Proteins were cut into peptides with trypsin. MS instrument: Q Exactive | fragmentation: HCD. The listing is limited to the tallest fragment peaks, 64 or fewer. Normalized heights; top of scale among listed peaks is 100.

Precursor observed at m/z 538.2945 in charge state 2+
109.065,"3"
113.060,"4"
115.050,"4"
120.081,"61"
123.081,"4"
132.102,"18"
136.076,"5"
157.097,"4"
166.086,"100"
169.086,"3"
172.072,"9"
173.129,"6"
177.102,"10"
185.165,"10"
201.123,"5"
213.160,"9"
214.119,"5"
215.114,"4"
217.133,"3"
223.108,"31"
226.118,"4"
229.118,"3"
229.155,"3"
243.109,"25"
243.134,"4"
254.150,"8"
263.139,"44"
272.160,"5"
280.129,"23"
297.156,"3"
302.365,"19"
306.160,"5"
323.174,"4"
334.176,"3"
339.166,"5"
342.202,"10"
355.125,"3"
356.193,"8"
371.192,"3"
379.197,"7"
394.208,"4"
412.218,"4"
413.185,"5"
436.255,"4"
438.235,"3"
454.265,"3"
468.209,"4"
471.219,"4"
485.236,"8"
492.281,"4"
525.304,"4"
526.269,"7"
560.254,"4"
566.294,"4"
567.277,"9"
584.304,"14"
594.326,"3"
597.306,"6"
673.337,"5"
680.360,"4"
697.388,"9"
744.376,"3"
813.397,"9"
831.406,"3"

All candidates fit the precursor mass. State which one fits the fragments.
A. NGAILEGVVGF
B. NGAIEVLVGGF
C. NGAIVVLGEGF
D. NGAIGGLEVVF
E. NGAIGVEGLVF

NGAIEVLVGGF (B). Ion types: b and y; matched: 5 for A, 11 for B, 5 for C, 4 for D and 4 for E.

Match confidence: 99%
Ion assignments: 166.09 y1+, 223.11 y2+, 280.13 y3+, 379.20 y4+, 492.28 y5+, 172.07 b2+, 243.11 b3+, 356.19 b4+, 485.24 b5+, 584.30 b6+, 697.39 b7+, 339.17 b4-NH3+, 468.21 b5-NH3+, 566.29 b6-H2O+, 567.28 b6-NH3+, 680.36 b7-NH3+, 215.11 a3+, 115.05 int. GG, 157.10 int. VG, 185.17 int. VL-CO, 201.12 int. EV-CO, 213.16 int. VL, 214.12 int. VGG, 229.12 int. EV, 243.13 int. IE, 342.20 int. IEV, 371.19 int. GAIE, 120.08 F immonium